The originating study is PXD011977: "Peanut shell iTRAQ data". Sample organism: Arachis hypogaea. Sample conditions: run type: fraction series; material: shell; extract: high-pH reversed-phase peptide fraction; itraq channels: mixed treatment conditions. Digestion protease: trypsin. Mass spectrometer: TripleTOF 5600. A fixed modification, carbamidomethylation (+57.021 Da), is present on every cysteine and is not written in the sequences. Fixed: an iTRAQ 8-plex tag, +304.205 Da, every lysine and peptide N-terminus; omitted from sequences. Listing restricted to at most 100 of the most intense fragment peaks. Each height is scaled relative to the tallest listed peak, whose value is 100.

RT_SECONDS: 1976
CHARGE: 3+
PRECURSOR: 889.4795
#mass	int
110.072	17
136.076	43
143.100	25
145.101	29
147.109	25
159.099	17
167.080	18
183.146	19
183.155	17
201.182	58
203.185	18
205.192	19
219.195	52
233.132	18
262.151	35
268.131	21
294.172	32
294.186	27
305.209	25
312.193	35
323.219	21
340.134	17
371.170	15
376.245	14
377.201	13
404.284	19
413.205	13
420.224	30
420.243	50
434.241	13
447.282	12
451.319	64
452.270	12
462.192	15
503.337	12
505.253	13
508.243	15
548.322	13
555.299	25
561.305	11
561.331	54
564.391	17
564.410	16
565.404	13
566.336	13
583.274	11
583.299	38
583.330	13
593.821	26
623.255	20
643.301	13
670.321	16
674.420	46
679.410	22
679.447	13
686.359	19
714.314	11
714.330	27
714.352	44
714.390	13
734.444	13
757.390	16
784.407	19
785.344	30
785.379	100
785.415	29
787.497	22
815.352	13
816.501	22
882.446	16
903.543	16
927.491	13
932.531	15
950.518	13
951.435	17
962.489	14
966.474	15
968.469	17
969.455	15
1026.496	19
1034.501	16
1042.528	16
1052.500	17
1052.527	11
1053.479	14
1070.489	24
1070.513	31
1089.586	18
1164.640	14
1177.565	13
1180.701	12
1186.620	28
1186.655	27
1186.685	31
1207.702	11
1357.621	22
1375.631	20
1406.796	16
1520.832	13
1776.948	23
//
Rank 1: DYMAPSTPITVPWSHDLK
Match confidence: high
Formula: C108[13C]14H188N28[15N]2O34S; Theoretical neutral mass: 2665.4035 Da; Error: +4.9 ppm; Matched intensity: 32%; Backbone bonds with an ion: 13 of 17; Neutral mass: 2665.417 Da
Fragment ions:
mz,ion
110.072,immonium H
136.076,immonium Y
312.193,int. TPI
371.170,int. PWS
420.243,b_1
451.319,y_1
452.270,y_5(2+)
555.299,a_2
564.410,y_2
583.299,b_2
593.821,y_7(2+)
623.255,int. PWSHD
686.359,a_3
714.352,b_3
757.390,a_4
785.379,b_4
816.501,y_4
882.446,b_5
932.531,y_14-H2O(2+)
969.455,b_6
1052.500,b_7-H2O
1070.513,b_7
1089.586,y_6
1186.655,y_7
Probably mixed in: AANLLYVDQPTGTGFSYSTDSR (3+), giving y_2 262.151, b_3 561.331, b_4 674.420, b_5 787.497, y_7 815.352